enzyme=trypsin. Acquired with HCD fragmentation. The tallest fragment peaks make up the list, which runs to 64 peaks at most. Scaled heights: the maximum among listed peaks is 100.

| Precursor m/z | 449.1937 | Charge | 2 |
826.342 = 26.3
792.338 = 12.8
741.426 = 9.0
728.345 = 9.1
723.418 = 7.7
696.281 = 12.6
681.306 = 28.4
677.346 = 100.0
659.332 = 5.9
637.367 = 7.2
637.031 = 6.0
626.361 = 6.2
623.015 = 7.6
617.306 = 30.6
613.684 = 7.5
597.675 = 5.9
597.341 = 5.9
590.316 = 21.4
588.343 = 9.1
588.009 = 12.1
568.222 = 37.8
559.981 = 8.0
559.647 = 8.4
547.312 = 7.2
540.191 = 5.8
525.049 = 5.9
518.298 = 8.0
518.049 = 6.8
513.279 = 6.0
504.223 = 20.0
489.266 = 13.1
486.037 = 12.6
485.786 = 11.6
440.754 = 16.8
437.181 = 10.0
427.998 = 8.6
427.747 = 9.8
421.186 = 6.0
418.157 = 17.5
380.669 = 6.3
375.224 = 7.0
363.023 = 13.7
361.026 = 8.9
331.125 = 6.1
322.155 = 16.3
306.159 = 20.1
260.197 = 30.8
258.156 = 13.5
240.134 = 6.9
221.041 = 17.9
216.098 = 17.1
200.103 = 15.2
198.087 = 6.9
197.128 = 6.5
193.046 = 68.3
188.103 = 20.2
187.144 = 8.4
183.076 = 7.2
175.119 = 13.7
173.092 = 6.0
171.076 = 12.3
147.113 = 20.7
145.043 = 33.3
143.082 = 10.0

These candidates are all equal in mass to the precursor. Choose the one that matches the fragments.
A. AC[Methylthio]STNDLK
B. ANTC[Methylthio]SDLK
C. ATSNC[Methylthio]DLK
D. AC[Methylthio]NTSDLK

A, namely AC[Methylthio]STNDLK.

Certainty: 99%
Fragment ions:
ion	m/z
y1	147.113
a2	193.046
b2	221.041
y2	260.197
internal TND	331.125
y3	375.224
internal STND	418.157
y4	489.266
y5	590.316
y6-H2O	659.332
y6	677.346
y7	826.342